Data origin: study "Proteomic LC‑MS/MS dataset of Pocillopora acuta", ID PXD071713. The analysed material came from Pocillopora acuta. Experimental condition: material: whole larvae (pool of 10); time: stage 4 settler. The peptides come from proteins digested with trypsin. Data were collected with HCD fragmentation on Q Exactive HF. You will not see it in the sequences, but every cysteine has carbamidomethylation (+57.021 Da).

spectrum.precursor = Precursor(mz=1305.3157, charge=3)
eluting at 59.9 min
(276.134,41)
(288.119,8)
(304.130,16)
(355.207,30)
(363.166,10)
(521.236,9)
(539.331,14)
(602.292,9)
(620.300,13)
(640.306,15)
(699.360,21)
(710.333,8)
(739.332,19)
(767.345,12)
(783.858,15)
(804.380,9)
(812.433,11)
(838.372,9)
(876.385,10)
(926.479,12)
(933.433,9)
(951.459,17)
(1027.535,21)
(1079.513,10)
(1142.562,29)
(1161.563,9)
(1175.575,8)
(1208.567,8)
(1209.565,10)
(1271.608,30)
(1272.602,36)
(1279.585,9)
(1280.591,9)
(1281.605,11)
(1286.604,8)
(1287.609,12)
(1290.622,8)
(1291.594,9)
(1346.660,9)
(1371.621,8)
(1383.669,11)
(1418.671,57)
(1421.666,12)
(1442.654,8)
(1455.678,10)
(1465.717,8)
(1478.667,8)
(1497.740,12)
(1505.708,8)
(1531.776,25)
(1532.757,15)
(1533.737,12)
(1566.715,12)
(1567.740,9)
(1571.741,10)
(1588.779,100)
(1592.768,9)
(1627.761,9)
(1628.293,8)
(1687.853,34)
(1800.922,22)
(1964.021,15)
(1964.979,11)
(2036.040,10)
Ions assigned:
1588.779	y14
1418.671	y12
276.134	int(FQ)
1272.602	y11+i
1687.853	y15
1271.608	y11
355.207	y3
1142.562	y10
1531.776	y13
1800.922	y16
699.360	y6
1027.535	y9
1964.021	y17
539.331	y5
926.479	y8
1281.605	y23-NH3^2
812.433	y7
363.166	int(FQS)
1455.678	y26^2
1571.741	y14-NH3
1161.563	y21^2
1627.761	y30^2
1592.768	b14
1346.660	y24^2
288.119	int(EAS)
Best hit: DLRFQSSAVM[Oxidation]ALQEASEAYLVGLFEDTNLCAIHAK, probability 99%
Modifications: oxidation on M10
Elemental formula: C171H269N45O56S2
Calculated mass: 3912.9026 Da
Mass error: +5.8 ppm
Termini: one end was not made by the enzyme
Order taken from the database: D1-Q5, S6-V9, M10-A11, L12-E14, A15-A18, A31-I32, H33-K35